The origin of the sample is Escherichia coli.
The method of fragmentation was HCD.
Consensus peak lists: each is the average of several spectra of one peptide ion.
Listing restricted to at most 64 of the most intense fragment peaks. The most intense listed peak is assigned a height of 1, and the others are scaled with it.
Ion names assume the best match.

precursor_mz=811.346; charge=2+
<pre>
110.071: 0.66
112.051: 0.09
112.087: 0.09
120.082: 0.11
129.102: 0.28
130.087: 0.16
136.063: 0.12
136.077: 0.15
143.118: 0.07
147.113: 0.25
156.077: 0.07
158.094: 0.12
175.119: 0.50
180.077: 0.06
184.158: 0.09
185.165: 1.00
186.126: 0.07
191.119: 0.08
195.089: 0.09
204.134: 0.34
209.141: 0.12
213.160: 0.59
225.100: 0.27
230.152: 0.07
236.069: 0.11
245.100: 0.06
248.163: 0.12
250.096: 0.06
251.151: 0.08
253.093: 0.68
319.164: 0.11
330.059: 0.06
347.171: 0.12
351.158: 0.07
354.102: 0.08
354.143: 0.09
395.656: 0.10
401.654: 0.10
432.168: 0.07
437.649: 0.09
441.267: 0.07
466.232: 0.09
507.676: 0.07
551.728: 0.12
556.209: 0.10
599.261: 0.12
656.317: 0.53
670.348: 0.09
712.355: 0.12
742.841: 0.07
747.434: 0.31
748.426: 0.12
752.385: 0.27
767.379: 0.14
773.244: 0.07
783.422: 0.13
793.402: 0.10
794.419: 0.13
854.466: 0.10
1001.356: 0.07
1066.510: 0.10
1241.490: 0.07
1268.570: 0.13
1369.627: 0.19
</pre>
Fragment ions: 110.071 imm H, 120.082 imm F, 129.102 y1-H2O, 130.087 y1-NH3, 147.113 y1, 186.126 y2-H2O, 204.134 y2, 225.100 a2, 253.093 b2, 319.164 y3, 354.143 b3, 466.232 y4, 556.209 b5, 599.261 y5-H2O, 1066.510 y9, 1268.570 y11, 1369.627 y12
Best hit: DHTSDQLHAEFDGK + a sodium ion in place of a proton (+21.982 Da) (site open)
ID confidence: 99%
Runners-up: n/a
Organism: Escherichia coli